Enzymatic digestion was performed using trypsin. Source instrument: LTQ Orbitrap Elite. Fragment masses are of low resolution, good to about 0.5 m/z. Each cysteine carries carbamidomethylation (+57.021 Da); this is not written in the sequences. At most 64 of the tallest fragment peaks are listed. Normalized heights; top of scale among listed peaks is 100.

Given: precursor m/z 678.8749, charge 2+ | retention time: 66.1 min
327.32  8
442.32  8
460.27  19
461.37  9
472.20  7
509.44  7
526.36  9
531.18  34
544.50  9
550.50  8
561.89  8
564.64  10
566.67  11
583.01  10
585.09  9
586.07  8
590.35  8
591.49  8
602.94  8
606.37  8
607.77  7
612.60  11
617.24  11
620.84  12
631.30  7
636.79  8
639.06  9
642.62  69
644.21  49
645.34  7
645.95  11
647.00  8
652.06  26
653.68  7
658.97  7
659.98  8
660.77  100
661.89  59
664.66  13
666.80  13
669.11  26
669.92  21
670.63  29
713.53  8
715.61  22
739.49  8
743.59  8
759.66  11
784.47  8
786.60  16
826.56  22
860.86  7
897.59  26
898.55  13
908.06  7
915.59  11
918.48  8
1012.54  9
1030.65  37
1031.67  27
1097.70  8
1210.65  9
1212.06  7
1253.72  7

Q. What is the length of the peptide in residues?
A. 14 residues.

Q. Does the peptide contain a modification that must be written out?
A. No modification to report.

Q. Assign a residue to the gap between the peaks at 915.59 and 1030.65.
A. The residue mass of aspartate (D) is 115.03, which matches the gap of 115.06.

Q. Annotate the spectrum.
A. b4 at 327.32; b5 at 442.32; y4 at 460.27; b8 at 713.53; y7 at 715.61; y8 at 786.60; b9 at 826.56; b10 at 897.59; y9 at 915.59; y10 at 1030.65; y10 M+1 at 1031.67; b12 at 1097.70; b13 at 1210.65

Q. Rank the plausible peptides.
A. GGLVDEAALAEAIK (confident, 99%)

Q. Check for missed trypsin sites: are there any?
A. Zero.

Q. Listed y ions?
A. y4, y7, y8, y9 and y10.